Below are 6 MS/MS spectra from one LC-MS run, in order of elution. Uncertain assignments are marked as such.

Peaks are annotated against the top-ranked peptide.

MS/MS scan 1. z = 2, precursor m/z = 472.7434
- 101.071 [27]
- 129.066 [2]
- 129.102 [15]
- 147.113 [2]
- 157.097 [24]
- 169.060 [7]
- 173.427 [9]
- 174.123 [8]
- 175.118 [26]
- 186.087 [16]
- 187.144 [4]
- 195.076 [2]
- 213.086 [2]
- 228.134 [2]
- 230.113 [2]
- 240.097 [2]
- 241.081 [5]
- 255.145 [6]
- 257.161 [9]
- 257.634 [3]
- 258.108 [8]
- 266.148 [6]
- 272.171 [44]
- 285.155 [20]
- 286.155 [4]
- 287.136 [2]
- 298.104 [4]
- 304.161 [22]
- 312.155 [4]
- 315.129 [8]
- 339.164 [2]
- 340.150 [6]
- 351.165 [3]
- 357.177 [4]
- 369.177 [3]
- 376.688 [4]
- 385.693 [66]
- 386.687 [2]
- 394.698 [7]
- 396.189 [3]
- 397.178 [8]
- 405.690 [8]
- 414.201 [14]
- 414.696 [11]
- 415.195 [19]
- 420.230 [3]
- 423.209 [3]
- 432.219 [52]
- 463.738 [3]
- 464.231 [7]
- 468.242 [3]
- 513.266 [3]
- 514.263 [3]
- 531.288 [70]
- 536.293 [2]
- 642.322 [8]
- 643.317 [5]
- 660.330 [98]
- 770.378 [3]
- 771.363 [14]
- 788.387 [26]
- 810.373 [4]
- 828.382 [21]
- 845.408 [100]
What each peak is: 175.118: y1 +R, 304.161: y2 +E, 432.219: y3 +Q, 531.288: y4 +V, 266.148: y4^2+, 660.330: y5 +E, 788.387: y6 +Q, 394.698: y6^2+, 845.408: y7 +G, 423.209: y7^2+, 157.097: b2 +VG, 285.155: b3 +Q, 414.201: b4 +E, 513.266: b5 +V, 287.136: y2-NH3, 415.195: y3-NH3, 514.263: y4-NH3, 257.634: y4-NH3^2+, 642.322: y5-H2O, 771.363: y6-NH3, 385.693: y6-H2O^2+, 828.382: y7-NH3, 414.696: y7-NH3^2+, 396.189: b4-H2O, 129.102: a2, 257.161: a3, 463.738: precursor-H2O^2+, 464.231: precursor-NH3^2+, 186.087: int(GQ), 228.134: int(VQ), 230.113: int(QE-CO), 240.097: int(QE-H2O), 258.108: int(QE), 315.129: int(GQE), 339.164: int(QEV-H2O), 357.177: int(QEV), 101.071: Q immonium
Ranking: {"VGQEVQER": 0.99}

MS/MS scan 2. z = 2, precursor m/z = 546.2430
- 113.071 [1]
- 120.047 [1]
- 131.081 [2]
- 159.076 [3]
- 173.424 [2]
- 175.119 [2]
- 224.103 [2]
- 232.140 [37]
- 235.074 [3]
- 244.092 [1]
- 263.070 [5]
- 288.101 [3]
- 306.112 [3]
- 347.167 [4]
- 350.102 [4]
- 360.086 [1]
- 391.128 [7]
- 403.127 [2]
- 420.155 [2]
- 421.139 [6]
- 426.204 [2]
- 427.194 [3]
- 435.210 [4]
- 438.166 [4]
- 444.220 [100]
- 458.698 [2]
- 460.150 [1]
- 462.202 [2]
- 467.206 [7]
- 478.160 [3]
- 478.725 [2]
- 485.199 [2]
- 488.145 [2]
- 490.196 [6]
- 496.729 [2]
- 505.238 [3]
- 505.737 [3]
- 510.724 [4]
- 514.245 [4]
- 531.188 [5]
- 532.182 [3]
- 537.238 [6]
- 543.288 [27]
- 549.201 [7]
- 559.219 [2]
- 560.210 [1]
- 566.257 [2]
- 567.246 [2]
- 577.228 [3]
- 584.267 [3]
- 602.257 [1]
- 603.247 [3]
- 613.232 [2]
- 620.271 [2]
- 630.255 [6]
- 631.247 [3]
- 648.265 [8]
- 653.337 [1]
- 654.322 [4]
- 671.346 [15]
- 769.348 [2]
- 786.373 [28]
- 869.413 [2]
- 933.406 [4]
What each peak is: 175.119: y1 +R, 232.140: y2 +G, 347.167: y3 +D, 444.220: y4 +P, 543.288: y5 +V, 671.346: y6 +Q, 786.373: y7 +D, 933.406: y8 +M[Oxidation], 467.206: y8^2+, 510.724: y9^2+ +S, 159.076: b2 +AS, 306.112: b3 +M[Oxidation], 421.139: b4 +D, 549.201: b5 +Q, 648.265: b6 +V, 427.194: y4-NH3, 653.337: y6-H2O, 654.322: y6-NH3, 769.348: y7-NH3, 869.413: y8-CH4SO, 435.210: y8-CH4SO^2+, 458.698: y8-NH3^2+, 478.725: y9-CH4SO^2+, 288.101: b3-H2O, 403.127: b4-H2O, 485.199: b5-CH4SO, 531.188: b5-H2O, 584.267: b6-CH4SO, 630.255: b6-H2O, 131.081: a2, 620.271: a6, 514.245: precursor-CH4SO^2+, 537.238: precursor-H2O^2+, 235.074: int(SM[Oxidation]), 244.092: int(DQ), 263.070: int(M[Oxidation]D), 350.102: int(SM[Oxidation]D), 391.128: int(M[Oxidation]DQ), 478.160: int(SM[Oxidation]DQ), 490.196: int(M[Oxidation]DQV)
Ranking: {"ASM[Oxidation]DQVPDGR": 0.99}

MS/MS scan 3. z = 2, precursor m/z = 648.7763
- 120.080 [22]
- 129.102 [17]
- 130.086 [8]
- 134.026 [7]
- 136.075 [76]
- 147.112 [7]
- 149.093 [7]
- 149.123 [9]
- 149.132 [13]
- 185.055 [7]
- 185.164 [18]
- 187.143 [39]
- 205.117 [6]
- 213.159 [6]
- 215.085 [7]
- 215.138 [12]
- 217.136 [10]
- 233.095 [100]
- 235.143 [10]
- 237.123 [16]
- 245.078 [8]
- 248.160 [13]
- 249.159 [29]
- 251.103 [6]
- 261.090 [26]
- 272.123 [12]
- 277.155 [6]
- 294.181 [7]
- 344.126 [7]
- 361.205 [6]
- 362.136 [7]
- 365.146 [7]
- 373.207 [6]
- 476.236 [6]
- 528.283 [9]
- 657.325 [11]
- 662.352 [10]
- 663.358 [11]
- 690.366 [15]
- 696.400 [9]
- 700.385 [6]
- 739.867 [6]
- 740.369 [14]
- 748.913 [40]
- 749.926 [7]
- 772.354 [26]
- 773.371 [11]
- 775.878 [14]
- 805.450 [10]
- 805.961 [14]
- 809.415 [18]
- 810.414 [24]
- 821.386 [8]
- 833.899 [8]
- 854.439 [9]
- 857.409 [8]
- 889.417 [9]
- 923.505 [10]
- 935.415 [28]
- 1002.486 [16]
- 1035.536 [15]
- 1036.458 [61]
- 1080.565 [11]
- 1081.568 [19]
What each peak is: 147.112: y1 +K, 294.181: y2 +F, 528.283: y4 +SF, 657.325: y5 +E, 772.354: y6 +D, 935.415: y7 +Y, 1036.458: y8 +T, 261.090: b2 +C[+58.0055]V, 362.136: b3 +T, 129.102: y1-H2O, 130.086: y1-NH3, 277.155: y2-NH3, 344.126: b3-H2O, 134.026: a1, 233.095: a2, 245.078: int(DE), 120.080: F immonium, 136.075: Y immonium
Ranking: {"C[+58.0055]VTYDESFFK": 0.90}

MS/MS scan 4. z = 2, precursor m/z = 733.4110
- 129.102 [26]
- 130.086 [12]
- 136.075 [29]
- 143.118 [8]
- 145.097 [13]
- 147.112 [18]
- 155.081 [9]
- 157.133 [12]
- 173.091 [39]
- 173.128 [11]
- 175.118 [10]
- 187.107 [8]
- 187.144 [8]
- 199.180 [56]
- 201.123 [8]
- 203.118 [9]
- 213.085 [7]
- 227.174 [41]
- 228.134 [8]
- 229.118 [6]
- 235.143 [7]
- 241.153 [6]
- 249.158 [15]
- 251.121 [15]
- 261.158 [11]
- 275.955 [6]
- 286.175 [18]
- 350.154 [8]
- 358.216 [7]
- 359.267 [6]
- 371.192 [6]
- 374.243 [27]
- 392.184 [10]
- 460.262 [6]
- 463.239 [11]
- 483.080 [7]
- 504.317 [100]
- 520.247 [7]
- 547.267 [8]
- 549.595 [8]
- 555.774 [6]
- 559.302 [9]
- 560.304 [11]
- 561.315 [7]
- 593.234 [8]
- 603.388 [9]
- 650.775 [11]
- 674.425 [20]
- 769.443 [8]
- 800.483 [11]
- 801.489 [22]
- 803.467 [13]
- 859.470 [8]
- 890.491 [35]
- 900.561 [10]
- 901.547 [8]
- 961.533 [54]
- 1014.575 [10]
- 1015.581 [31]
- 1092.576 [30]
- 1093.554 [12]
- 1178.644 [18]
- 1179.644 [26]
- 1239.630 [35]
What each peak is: 147.112: y1 +K, 504.317: y4 +PFI, 603.388: y5 +V, 674.425: y6 +A, 803.467: y7 +E, 890.491: y8 +S, 961.533: y9 +A, 1092.576: y10 +M, 1239.630: y11 +F, 227.174: b2 +IL, 374.243: b3 +F, 129.102: y1-H2O, 130.086: y1-NH3, 199.180: a2, 261.158: int(LF), 350.154: int(FMA), 463.239: int(LFMA)
Ranking: {"ILFMASEAVPFIK": 0.99}

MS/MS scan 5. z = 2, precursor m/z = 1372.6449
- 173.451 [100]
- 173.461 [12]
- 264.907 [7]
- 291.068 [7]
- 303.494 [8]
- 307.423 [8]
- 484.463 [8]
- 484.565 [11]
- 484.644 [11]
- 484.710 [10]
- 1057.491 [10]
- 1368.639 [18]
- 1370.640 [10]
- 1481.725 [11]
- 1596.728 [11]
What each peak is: 1057.491: y8, 1368.639: y11 +PVD, 1481.725: y12 +L, 1596.728: y13 +D
Ranking: {"TGAGNDYLGWIDLPVDYDKEEFAR": 0.60}

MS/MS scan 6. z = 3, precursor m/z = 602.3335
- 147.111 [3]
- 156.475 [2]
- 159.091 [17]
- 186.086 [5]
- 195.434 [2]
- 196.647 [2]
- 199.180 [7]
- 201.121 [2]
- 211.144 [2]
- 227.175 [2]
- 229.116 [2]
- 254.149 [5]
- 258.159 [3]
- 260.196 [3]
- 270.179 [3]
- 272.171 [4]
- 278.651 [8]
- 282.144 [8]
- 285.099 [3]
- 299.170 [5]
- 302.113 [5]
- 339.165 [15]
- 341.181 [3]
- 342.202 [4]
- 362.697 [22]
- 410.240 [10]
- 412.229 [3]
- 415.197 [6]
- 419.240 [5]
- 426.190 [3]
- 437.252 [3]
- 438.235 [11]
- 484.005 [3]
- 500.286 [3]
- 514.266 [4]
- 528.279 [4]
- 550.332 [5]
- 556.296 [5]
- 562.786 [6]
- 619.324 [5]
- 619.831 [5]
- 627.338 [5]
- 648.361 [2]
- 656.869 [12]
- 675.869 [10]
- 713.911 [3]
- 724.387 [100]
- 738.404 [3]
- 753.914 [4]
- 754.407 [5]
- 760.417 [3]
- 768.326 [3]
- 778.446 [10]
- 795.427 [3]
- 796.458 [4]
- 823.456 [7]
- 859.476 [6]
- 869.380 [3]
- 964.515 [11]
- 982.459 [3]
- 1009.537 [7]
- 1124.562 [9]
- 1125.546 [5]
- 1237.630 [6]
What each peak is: 272.171: y2 +PR, 419.240: y3 +F, 556.296: y4 +H, 278.651: y4^2+, 627.338: y5 +A, 724.387: y6 +P, 362.697: y6^2+, 823.456: y7 +V, 412.229: y7^2+, 1009.537: y8 +W, 1124.562: y9 +D, 562.786: y9^2+, 1237.630: y10 +L, 619.324: y10^2+, 675.869: y11^2+ +I, 753.914: y13^2+ +GV, 186.086: b2 +QG, 299.170: b3 +I, 796.458: b8, 282.144: b3-NH3, 339.165: b4-NH3, 437.252: b5-H2O, 438.235: b5-NH3, 550.332: b6-H2O, 778.446: b8-H2O, 964.515: b9-H2O, 199.180: int(IL-CO), 201.121: int(LD-CO), 227.175: int(IL), 229.116: int(LD), 270.179: int(IGV), 302.113: int(DW), 342.202: int(ILD), 415.197: int(LDW), 514.266: int(LDWV), 528.279: int(ILDW), 159.091: W immonium, 619.831: y10^2+ M+1
Ranking: {"QGIGVILDWVPAHFPR": 0.99}

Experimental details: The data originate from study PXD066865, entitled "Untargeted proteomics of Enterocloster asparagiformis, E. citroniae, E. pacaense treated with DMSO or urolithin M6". The digestion used trypsin. The measurements were made on Orbitrap Fusion.